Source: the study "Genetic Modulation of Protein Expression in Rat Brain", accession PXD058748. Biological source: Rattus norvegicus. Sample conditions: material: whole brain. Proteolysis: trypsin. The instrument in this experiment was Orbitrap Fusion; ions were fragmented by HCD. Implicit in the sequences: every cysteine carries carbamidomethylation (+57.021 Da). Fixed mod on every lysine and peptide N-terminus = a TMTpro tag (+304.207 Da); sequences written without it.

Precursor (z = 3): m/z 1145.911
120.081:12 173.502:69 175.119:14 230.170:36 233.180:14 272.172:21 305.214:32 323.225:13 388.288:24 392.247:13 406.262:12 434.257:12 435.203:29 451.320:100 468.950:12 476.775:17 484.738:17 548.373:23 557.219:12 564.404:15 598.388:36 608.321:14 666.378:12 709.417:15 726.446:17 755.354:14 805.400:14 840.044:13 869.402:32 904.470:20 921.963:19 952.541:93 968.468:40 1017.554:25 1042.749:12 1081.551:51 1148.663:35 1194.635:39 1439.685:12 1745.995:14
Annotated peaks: y1 at 451.320 | y2 at 598.388 | y3 at 726.446 | y5 at 952.541 | y5^2+ at 476.775 | y7 at 1148.663 | b1 at 392.247 | b3 at 608.321 | b4 at 755.354 | b5 at 869.402 | b6 at 968.468 | b7 at 1081.551 | b8 at 1194.635 | y3-NH3 at 709.417 | b5-CH4SO at 805.400 | b6-CH4SO at 904.470 | b7-CH4SO at 1017.554 | internal-PTEGGD at 557.219 | immonium F at 120.081 | intact tag at 305.214
Best candidate: SSEM[+15.9949]NVLIPTEGGDFNEFPVPEQFK
Estimated confidence: almost certain, 99%
Molecular formula: C142[13C]14H237N31[15N]4O49S; Bonds covered: 12 of 24; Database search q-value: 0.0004; Taxon: Rattus norvegicus; Observed mass: 3434.711 Da; Order taken from the database: S2-E3, P9-F18, P19-V20, P21-E22